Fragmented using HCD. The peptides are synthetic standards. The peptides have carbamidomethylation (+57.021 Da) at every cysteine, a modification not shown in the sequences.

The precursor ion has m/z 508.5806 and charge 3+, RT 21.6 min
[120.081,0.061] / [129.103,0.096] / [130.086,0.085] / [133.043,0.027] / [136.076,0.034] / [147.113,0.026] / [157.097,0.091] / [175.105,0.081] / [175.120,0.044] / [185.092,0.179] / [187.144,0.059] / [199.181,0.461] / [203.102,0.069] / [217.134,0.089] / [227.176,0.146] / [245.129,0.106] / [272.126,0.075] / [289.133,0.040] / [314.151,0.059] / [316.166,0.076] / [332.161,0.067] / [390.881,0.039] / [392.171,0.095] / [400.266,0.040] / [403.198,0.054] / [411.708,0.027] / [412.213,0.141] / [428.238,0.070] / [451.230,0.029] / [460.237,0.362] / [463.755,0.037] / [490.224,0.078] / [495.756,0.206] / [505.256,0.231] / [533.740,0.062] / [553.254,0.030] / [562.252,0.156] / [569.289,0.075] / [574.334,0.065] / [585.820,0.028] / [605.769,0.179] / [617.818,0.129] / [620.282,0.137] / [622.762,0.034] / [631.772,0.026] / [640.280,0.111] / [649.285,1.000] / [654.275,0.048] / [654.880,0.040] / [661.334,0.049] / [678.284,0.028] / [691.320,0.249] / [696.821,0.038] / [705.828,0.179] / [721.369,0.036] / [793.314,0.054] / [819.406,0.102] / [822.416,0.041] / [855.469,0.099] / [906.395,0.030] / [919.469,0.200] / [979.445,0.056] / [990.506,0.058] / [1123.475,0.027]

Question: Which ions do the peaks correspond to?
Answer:
- y(1) +R, 175.120
- y(3) +GC, 392.171
- y(4) +L, 505.256
- y(5) +D, 620.282
- y(6) +A, 691.320
- y(8) +CK, 979.445
- y(8)++, 490.224
- y(9)++ +S, 533.740
- y(10)++ +G, 562.252
- y(11)++ +S, 605.769
- y(12)++ +S, 649.285
- y(13)++ +L, 705.828
- b(2) +LL, 227.176
- y(10)-H2O++, 553.254
- y(12)-H2O++, 640.280
- y(13)-H2O++, 696.821
- a(2), 199.181
- internal-CK, 289.133
- immonium C(cam), 133.043

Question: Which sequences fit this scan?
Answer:
  LLSSGSCKADLGCR (prob. 99%)

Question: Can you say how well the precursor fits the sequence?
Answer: Calculation gives m/z 508.5817, hence an error of -2.1 ppm.

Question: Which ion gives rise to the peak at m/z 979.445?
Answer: The peak at m/z 979.445 belongs to y(8), i.e. the last 8 residues (CKADLGCR), charge 1+.

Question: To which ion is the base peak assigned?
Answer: m/z 649.285 is assigned as y(12)++, that is, the last 12 residues (SSGSCKADLGCR), charge 2+.